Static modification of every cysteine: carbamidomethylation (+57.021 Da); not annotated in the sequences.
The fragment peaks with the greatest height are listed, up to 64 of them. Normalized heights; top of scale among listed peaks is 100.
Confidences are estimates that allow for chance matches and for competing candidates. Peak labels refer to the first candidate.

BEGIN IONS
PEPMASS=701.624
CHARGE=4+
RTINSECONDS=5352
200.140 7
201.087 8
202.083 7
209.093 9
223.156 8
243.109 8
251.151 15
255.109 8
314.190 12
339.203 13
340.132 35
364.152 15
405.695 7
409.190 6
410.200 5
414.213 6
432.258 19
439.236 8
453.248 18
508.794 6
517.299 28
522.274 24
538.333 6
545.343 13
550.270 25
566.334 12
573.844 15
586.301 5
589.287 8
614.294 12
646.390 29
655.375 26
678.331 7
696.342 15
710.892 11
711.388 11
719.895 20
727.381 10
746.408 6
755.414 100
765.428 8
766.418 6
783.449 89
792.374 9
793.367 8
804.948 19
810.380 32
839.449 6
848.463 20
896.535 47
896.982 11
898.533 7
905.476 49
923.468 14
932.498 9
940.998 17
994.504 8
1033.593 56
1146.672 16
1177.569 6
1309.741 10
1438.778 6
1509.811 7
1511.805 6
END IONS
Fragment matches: [(432.258, "y4"), (545.343, "y5 +L"), (646.390, "y6 +T"), (783.449, "y7 +H"), (896.535, "y8 +I"), (1033.593, "y9 +H"), (517.299, "y9++"), (1146.672, "y10 +I"), (573.844, "y10++"), (1309.741, "y11 +Y"), (655.375, "y11++"), (1438.778, "y12 +E"), (719.895, "y12++"), (1509.811, "y13 +A"), (755.414, "y13++"), (804.948, "y14++ +V"), (848.463, "y15++ +S"), (940.998, "y17++ +AN"), (696.342, "b6"), (810.380, "b7 +N"), (923.468, "b8 +I"), (994.504, "b9 +A"), (766.418, "y7-NH3"), (710.892, "y12-H2O++"), (711.388, "y12-NH3++"), (746.408, "y13-H2O++"), (932.498, "y17-NH3++"), (209.093, "b2-H2O"), (340.132, "b3-H2O"), (550.270, "b5-H2O"), (678.331, "b6-H2O"), (792.374, "b7-H2O"), (1177.569, "b11-H2O"), (201.087, "int. AE"), (202.083, "int. NS"), (223.156, "int. IH-CO"), (243.109, "int. QN"), (251.151, "int. IH"), (339.203, "int. PIQ"), (364.152, "int. AEY"), (414.213, "int. YIH"), (439.236, "int. PMPI"), (453.248, "int. PIQN"), (566.334, "int. PIQNI")]
Best hit: EPMPIQNIANSVAEYIHIHTLGISR (99%)
Modifications: none | Elemental formula: C124H199N35O37S | Share of listed intensity explained: 80% | Cleavages seen: 16 of 24 | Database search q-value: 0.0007 | Precursor neutral mass: 2802.467 Da

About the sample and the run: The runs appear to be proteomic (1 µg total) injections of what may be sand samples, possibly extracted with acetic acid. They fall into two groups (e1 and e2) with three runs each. Digestion: trypsin. Fragmentation: HCD.